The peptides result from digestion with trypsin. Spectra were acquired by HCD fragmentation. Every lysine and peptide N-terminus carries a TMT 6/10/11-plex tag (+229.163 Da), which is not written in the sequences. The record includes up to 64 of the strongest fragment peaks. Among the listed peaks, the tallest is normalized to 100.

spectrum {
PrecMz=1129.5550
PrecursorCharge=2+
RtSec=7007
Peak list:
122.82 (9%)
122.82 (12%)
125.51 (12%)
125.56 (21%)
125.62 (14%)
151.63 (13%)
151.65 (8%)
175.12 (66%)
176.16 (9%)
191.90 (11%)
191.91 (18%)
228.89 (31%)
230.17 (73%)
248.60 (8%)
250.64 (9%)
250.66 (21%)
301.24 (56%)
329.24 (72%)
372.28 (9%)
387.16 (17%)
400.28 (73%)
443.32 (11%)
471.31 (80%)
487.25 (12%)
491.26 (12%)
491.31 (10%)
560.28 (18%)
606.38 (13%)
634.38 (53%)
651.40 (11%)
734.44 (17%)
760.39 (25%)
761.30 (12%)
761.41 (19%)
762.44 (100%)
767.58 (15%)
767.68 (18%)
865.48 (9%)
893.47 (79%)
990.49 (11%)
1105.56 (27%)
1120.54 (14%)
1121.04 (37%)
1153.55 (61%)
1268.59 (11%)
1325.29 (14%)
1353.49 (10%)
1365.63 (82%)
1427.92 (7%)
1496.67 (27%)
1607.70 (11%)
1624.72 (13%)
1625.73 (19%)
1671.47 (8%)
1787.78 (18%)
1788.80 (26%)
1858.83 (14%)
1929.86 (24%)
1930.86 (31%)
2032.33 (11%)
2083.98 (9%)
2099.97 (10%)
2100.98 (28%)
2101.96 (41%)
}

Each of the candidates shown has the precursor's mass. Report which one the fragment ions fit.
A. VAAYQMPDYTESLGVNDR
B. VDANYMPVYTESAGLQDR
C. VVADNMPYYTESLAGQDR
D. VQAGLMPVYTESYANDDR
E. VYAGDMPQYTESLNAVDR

It is A, VAAYQMPDYTESLGVNDR. For the b and y ions, the match counts are 19 for A, 4 for B, 4 for C, 4 for D and 4 for E.

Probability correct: 0.99
Fragment assignments:
175.12 y1
230.17 tag ion
301.24 a1
329.24 b1
372.28 a2
387.16 y3-NH3
400.28 b2
443.32 a3
471.31 b3
560.28 y5
606.38 a4
634.38 b4
734.44 a5
760.39 y7
762.44 b5
865.48 a6
893.47 b6
990.49 y9
1105.56 b8
1120.54 precursor-H2O++
1121.04 precursor-NH3++
1153.55 y10
1365.63 y12
1496.67 y13
1607.70 y14-NH3
1624.72 y14
1625.73 y14 iso1
1787.78 y15
1788.80 y15 iso1
1858.83 y16
1929.86 y17
1930.86 y17 iso1
2083.98 b17